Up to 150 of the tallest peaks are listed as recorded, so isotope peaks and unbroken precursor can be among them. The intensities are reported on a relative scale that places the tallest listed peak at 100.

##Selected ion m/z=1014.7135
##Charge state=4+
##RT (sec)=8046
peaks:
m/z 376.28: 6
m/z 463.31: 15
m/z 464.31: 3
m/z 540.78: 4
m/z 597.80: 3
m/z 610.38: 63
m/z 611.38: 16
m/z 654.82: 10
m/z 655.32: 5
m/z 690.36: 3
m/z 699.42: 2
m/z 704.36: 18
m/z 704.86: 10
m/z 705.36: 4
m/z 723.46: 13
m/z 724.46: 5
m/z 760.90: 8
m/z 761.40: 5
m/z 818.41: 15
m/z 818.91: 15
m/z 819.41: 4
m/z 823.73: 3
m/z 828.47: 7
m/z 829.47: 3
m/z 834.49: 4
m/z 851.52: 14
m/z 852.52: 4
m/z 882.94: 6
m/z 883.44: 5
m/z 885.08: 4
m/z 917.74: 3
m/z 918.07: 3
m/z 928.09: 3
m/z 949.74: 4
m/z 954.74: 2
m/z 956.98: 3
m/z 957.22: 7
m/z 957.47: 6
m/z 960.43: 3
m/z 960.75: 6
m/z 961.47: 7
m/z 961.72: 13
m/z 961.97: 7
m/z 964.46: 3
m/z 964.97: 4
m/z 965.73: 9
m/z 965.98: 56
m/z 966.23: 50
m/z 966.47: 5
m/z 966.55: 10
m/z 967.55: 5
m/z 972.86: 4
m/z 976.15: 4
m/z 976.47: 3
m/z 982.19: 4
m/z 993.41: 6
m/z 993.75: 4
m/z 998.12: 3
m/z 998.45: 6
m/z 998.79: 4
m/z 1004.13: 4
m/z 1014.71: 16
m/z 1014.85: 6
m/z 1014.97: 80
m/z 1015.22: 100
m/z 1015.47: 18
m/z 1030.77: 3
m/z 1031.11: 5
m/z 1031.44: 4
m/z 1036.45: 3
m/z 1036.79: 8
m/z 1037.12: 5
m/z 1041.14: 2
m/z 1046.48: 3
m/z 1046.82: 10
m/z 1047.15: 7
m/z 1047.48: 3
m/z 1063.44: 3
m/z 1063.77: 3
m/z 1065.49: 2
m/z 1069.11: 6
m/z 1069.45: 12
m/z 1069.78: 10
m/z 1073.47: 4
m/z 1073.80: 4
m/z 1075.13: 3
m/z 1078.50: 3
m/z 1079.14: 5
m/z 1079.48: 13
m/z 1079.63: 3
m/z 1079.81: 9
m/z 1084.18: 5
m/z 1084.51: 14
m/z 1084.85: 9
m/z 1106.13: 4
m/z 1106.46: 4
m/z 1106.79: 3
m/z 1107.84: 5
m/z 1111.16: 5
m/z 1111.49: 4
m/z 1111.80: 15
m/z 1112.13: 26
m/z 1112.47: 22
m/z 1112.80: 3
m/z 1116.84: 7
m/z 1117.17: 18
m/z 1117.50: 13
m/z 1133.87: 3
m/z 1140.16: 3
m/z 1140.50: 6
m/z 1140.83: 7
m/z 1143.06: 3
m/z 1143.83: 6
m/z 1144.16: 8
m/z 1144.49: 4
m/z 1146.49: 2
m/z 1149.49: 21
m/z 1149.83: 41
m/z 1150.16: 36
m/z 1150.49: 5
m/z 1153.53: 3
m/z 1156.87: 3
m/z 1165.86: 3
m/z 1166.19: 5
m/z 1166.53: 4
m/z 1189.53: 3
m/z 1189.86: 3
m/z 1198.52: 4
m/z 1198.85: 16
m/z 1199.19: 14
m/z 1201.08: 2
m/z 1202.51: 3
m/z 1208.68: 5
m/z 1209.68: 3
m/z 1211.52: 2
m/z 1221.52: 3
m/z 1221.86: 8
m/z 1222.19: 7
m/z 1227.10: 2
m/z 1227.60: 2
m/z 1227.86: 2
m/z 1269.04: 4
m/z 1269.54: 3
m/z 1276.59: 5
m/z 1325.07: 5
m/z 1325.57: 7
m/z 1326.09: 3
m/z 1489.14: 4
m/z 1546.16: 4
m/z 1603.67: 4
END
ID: [TMT6plex]-ELNLEHDNNVLDEYNSRNS[Phospho]S[Phospho]DEIDQIFSK[TMT6plex] [0.70]; else [TMT6plex]-ELNLEHDNNVLDEYNS[Phospho]RNS[Phospho]SDEIDQIFSK[TMT6plex] [0.15]; else [TMT6plex]-ELNLEHDNNVLDEYNS[Phospho]RNSS[Phospho]DEIDQIFSK[TMT6plex] [0.15]
Protein: Uncharacterized protein (PF3D7_1014900, Q8IJP6)
Position in protein: 409-437
Organism: Plasmodium falciparum
Measured neutral mass: 4054.825 Da
Peaks accounted for for the leading candidate: y1+ (376.28) | y2+ (463.31) | y3+ (610.38) | y4+ (723.46) | y5+ (851.52) | y6+ (966.55) | y7+ (1079.63) | y8+ (1208.68) | y16++ (1146.49) | y19++ (1325.07) | y23++ (1546.16) | b4+ (699.42) | b5+ (828.47) | b7++ (540.78) | b8++ (597.80) | b9++ (654.82) | b10++ (704.36) | b11++ (760.90) | b12++ (818.41) | b13++ (882.94) | b14++ (964.46) | b17++ (1143.06) | b23+++ (1030.77) | b24+++ (1069.11) | b25+++ (1111.80) | b26+++ (1149.49) | b27+++ (1198.52) | y5-NH3+ (834.49) | y17-NH3++ (1202.51) | precursor++++ (1014.71) | y2+ iso1 (464.31) | y3+ iso1 (611.38) | b9++ iso1 (655.32) | b10++ iso1 (704.86) | b10++ iso2 (705.36) | y4+ iso1 (724.46) | b11++ iso1 (761.40) | b12++ iso1 (818.91) | b12++ iso2 (819.41) | b5+ iso1 (829.47) | y5+ iso1 (852.52) | b13++ iso1 (883.44) | b14++ iso1 (964.97) | y6+ iso1 (967.55) | b23+++ iso1 (1031.11) | b23+++ iso2 (1031.44) | b24+++ iso1 (1069.45) | b24+++ iso2 (1069.78) | b25+++ iso1 (1112.13) | b25+++ iso2 (1112.47) | b25+++ iso3 (1112.80) | b26+++ iso1 (1149.83) | b26+++ iso2 (1150.16) | b26+++ iso3 (1150.49) | y8+ iso1 (1209.68) | y19++ iso1 (1325.57)

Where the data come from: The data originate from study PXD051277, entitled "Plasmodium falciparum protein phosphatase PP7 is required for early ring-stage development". Sample origin: Plasmodium falciparum 3D7. Recorded for this sample: strain: 3D7 DiCre PP7-HA:loxP; material: schizonts (saponin-lysed parasite pellet); medium: RPMI 1640 with Albumax II in human erythrocytes; extract: SMOAC phosphopeptide enrichment, basic reversed-phase fractionation; tmt channels: vehicle (DMSO) vs rapamycin-induced PP7 disruption, 5 each; fraction: fraction 4. Proteins were subjected to digestion with trypsin. Instrument: Orbitrap Eclipse, CID.